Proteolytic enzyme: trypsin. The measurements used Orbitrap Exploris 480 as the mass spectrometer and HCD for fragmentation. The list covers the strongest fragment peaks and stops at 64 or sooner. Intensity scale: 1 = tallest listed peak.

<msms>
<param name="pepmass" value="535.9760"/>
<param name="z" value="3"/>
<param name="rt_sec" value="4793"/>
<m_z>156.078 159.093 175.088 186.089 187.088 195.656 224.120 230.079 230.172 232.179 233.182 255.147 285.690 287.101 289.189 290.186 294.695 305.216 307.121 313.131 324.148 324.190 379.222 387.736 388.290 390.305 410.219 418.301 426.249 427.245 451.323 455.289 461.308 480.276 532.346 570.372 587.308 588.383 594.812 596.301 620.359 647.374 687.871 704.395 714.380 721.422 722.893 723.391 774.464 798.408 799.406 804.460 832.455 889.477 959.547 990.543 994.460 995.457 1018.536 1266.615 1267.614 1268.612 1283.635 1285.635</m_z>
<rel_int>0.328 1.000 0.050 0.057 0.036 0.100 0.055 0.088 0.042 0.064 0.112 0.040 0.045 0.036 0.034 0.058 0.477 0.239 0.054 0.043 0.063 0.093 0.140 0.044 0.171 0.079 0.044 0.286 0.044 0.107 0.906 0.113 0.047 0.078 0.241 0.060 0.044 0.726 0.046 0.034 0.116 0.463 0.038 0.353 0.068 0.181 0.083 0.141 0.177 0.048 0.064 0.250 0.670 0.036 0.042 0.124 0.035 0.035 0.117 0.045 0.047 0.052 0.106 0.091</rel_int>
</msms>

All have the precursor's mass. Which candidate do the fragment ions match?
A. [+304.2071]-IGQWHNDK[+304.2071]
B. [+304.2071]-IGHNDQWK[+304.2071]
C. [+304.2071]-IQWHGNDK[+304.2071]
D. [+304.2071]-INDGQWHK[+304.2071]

D

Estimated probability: 99%
Peak assignments: y1 at 451.32, y2 at 588.38, y2^2 at 294.70, y3 at 774.46, y3^2 at 387.74, y5 at 959.55, y5^2 at 480.28, y7^2 at 594.81, b1 at 418.30, b2 at 532.35, b3 at 647.37, b4 at 704.40, b5 at 832.46, b6 at 1018.54, y2-H2O at 570.37, y3-NH3^2 at 379.22, a1 at 390.31, a5 at 804.46, a6 at 990.54, GQ internal at 186.09, ND internal at 230.08, NDG internal at 287.10, WH internal at 324.15, W immonium at 159.09, whole tag at 305.22